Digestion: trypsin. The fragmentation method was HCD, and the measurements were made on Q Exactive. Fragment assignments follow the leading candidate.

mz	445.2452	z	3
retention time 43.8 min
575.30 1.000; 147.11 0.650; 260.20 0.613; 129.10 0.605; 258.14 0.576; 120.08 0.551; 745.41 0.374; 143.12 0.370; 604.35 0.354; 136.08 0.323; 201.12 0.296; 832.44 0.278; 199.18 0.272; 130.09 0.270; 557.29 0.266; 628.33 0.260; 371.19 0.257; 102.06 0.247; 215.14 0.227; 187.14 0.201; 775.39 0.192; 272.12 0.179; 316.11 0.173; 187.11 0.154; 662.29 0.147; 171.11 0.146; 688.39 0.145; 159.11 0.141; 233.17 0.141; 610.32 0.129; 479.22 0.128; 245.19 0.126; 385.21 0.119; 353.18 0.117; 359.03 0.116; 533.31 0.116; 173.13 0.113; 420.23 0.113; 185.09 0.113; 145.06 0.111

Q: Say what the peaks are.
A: 147.11 y1 | 260.20 y2 | 575.30 y5 | 688.39 y6 | 745.41 y7 | 832.44 y8 | 187.11 b2 | 129.10 y1-H2O | 130.09 y1-NH3 | 557.29 y5-H2O | 371.19 b4-H2O | 628.33 b7-H2O | 159.11 a2 | 143.12 internal-GL-CO | 145.06 internal-SG | 171.11 internal-GL | 173.13 internal-LS-CO | 187.14 internal-TL-CO | 201.12 internal-LS | 215.14 internal-TL | 258.14 internal-LSG | 316.11 internal-EGE | 102.06 imm E

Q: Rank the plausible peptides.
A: {"VSTTLSGLEGELK": 0.99}

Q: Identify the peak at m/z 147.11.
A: m/z: 147.11 | Ion: y1 | Description: the last residue (K), charge 1+

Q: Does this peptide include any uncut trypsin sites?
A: No, none.